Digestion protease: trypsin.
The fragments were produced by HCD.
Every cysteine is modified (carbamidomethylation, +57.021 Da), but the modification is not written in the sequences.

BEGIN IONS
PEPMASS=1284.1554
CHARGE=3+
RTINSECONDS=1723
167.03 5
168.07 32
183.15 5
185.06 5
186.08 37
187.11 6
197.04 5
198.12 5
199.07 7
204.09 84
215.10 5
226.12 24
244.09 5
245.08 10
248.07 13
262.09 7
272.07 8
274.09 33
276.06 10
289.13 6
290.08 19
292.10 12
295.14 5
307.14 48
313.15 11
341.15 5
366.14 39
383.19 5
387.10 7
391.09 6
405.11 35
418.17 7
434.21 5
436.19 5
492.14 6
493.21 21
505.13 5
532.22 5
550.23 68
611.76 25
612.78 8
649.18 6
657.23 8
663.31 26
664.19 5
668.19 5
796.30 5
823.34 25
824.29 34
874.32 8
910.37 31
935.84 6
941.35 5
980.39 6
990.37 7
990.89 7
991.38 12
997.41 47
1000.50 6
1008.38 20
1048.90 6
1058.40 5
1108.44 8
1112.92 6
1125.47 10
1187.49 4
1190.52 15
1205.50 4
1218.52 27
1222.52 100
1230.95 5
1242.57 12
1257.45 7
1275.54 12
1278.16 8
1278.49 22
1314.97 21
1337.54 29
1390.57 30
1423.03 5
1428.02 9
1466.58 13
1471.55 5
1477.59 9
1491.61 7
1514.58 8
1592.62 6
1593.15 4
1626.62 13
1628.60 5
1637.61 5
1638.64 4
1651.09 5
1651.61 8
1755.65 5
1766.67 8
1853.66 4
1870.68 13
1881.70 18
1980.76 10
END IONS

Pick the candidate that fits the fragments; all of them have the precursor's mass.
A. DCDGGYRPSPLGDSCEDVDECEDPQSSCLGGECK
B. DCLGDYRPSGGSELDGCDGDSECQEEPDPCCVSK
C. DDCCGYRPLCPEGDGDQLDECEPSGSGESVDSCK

Option: A; peptide: DCDGGYRPSPLGDSCEDVDECEDPQSSCLGGECK.

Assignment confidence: firm, 99%
Matched peaks:
- internal DV-CO, 187.11
- internal PQ-CO, 198.12
- internal DV, 215.10
- internal PQ, 226.12
- internal GGE, 244.09
- internal ED, 245.08
- a2, 248.07
- internal CE-CO, 262.09
- internal CE-H2O, 272.07
- b2, 276.06
- y2-H2O, 289.13
- internal CE, 290.08
- internal PQS-H2O, 295.14
- y2, 307.14
- internal PQS, 313.15
- internal DPQ, 341.15
- internal PLGD, 383.19
- internal CED-H2O, 387.10
- b3, 391.09
- internal CED, 405.11
- y3-H2O, 418.17
- internal GGYR, 434.21
- y3, 436.19
- internal DSCE, 492.14
- y4, 493.21
- b5, 505.13
- y5-H2O, 532.22
- y5, 550.23
- y11(2+), 611.76
- y6, 663.31
- b6, 668.19
- a7, 796.30
- y7, 823.34
- b7, 824.29
- y8, 910.37
- y16(2+), 935.84
- b17(2+), 941.35
- a9, 980.39
- b9-H2O, 990.37
- b18(2+), 990.89
- b18(2+)+i, 991.38
- y9, 997.41
- b9, 1008.38
- y10-NH3, 1108.44
- b20(2+), 1112.92
- y10, 1125.47
- a11, 1190.52
- b11, 1218.52
- y11, 1222.52
- y21(2+), 1230.95
- b22(2+), 1257.45
- b12, 1275.54
- p-NH3(3+), 1278.49
- b23(2+), 1314.97
- y12, 1337.54
- b13, 1390.57
- y13, 1466.58
- b14, 1477.59
- y14, 1626.62
- b15, 1637.61
- y15, 1755.65
- b16, 1766.67
- y16-NH3, 1853.66
- y16, 1870.68
- b17, 1881.70
- b18, 1980.76